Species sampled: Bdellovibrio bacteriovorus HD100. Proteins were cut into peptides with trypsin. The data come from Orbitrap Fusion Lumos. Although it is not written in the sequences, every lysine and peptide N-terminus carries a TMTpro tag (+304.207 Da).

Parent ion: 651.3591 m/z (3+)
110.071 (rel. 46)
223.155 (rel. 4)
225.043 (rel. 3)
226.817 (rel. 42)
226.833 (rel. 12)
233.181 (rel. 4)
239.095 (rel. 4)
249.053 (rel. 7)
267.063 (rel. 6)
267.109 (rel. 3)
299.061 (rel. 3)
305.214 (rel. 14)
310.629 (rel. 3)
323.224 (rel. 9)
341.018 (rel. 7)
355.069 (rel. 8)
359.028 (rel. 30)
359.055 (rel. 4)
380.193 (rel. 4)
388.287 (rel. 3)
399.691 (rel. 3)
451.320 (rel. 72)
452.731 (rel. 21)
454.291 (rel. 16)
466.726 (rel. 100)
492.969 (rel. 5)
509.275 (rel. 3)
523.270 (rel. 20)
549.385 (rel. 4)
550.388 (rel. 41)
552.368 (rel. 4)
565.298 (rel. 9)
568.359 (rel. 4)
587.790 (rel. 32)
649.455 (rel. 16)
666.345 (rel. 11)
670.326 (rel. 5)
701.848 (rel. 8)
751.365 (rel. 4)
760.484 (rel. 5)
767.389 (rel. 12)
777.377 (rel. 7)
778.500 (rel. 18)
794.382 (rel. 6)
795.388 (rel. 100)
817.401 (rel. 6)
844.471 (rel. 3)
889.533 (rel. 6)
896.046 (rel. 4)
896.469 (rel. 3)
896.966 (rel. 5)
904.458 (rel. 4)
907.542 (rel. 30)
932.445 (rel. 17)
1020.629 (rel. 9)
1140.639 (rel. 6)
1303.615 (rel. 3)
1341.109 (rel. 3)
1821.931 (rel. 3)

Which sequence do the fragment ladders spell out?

Precursor m/z = 651.3591, charge = 3+, neutral mass = 1951.055 Da.

From a start of water plus a proton (19.018), the y ions read from the C-terminal end:
y1 451.320: +432.302 = K(+304.21)
y2 550.388: +99.068 = V
y3 649.455: +99.067 = V
y4 778.500: +129.045 = E
y5 907.542: +129.042 = E
y6 1020.629: +113.087 = L/I
The whole peptide (MH+) lies 931.43 above the last y ion, matching a gap, left open

b series, reading in from the N-terminus, initial value a proton (1.007):
b2 565.298: +564.291 = a mass that would fit E + M, after taking off the terminal +304.21
b3 666.345: +101.047 = T
b4 795.388: +129.043 = E
b5 932.445: +137.057 = H
b? 1303.615: +371.170 = a gap, left open
The last b ion falls 630.44 short of MH+ minus water, which corresponds to a gap, left open

Combined: [gap 564.291]TEHLEEVVK. These steps give only the mass of each gap. Each L may be isoleucine.

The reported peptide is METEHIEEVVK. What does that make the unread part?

564.291 = [TMTpro]-ME (calculated 564.290)
Calculated mass 1951.058 Da; observed 1951.055 Da.

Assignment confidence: very strong, 99%
Assigned peaks: 110.071: imm(H), 267.109: internal EH, 305.214: intact tag, 380.193: internal EHI, 451.320: y1, 466.726: b5++, 523.270: b6++, 550.388: y2, 565.298: b2, 587.790: b7++, 649.455: y3, 666.345: b3, 701.848: b9++, 760.484: y4-H2O, 767.389: a4, 777.377: b4-H2O, 778.500: y4, 795.388: b4, 889.533: y5-H2O, 904.458: a5, 907.542: y5, 932.445: b5, 1020.629: y6, 1303.615: b8